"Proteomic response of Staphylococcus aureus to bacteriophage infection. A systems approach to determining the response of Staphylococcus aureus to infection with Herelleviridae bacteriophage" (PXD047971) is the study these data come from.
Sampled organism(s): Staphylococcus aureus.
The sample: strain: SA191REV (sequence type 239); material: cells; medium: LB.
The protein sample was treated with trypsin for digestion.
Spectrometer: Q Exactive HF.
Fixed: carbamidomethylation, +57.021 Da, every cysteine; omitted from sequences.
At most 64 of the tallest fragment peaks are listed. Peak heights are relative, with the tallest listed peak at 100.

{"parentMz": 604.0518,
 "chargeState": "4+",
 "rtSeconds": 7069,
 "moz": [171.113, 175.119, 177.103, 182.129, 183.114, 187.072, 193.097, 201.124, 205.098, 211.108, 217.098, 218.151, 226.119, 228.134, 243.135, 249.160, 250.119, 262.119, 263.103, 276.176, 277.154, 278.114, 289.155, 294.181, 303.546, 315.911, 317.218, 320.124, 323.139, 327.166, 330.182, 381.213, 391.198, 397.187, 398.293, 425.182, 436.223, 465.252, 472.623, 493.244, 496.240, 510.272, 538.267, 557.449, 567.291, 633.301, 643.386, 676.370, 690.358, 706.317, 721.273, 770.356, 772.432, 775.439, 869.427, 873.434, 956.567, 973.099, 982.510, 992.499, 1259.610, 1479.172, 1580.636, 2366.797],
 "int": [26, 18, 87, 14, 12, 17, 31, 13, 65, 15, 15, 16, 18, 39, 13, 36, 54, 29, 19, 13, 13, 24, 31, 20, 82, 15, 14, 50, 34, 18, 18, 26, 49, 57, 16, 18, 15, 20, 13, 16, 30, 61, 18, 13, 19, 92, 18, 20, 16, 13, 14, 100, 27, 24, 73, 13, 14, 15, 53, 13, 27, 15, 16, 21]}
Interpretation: IGFGYIGFDALNYIVHHDSFK, 99%
Mods: none
Formula: C116H161N27O30
Explained intensity: 38%
Cleavages seen: 10 of 20
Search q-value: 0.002
Source protein: Probable endonuclease 4 (nfo, P63537)
Residues: 231-251
Taxon: Staphylococcus aureus
Measured neutral mass: 2412.178 Da
Stretches of unproven order: I1-G2, F3-Y5, I6-L11, N12-Y13, F20-K21
Matched peaks: 294.181: y2+ +FK; 381.213: y3+ +S; 496.240: y4+ +D; 633.301: y5+ +H; 770.356: y6+ +H; 869.427: y7+ +V; 982.510: y8+ +I; 1259.610: y10+ +NY; 171.113: b2+ +IG; 538.267: b5+ +FGY; 277.154: y2-NH3+; 690.358: b7-H2O+; 510.272: a5+; 262.119: internal GFG; 320.124: internal GFD; 391.198: internal LNY; 425.182: internal GFGY